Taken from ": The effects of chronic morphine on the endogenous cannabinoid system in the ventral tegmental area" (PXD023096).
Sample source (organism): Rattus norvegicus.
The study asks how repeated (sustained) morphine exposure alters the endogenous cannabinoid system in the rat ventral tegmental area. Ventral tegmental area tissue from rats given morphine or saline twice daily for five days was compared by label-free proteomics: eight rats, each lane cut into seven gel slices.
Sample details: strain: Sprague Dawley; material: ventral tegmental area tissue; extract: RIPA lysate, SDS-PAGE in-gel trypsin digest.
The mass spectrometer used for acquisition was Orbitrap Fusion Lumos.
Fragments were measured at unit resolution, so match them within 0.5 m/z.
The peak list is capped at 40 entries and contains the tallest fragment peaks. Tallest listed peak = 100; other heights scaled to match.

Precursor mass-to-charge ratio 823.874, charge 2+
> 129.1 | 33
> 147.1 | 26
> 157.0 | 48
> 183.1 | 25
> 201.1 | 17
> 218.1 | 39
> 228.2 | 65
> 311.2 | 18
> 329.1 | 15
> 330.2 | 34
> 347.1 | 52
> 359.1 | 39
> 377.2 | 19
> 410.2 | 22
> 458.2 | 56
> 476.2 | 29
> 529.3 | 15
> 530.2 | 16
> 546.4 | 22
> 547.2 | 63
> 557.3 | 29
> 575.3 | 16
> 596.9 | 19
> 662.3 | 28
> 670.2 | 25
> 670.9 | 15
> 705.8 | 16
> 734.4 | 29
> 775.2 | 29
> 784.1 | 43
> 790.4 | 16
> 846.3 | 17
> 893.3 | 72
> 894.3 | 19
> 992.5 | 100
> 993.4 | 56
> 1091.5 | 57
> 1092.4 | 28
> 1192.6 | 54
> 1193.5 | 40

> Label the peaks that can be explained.
147.1 = y(1)+; 218.1 = y(2)+; 347.1 = y(3)+; 476.2 = y(4)+; 547.2 = y(5)+; 662.3 = y(6)+; 790.4 = y(7)+; 893.3 = y(8)+; 992.5 = y(9)+; 1091.5 = y(10)+; 546.4 = y(10)++; 157.0 = b(2)+; 228.2 = b(3)+; 201.1 = y(2)-NH3+; 329.1 = y(3)-H2O+; 529.3 = y(5)-H2O+; 530.2 = y(5)-NH3+; 458.2 = b(5)-H3PO4+; 557.3 = b(6)-H3PO4+; 129.1 = a(2)+; 775.2 = p-H3PO4++; 894.3 = y(8)+ 13C; 993.4 = y(9)+ 13C; 1092.4 = y(10)+ 13C

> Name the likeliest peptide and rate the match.
VGAFT(ph)VVCKDAEEAK (confidence 0.90)

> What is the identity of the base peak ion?
The peak at m/z 992.5 comes from y(9)+, that is, the last 9 residues (VCKDAEEAK), charge 1+.

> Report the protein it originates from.
Aspartate aminotransferase, mitochondrial (Got2, P00507), residues 288 to 302.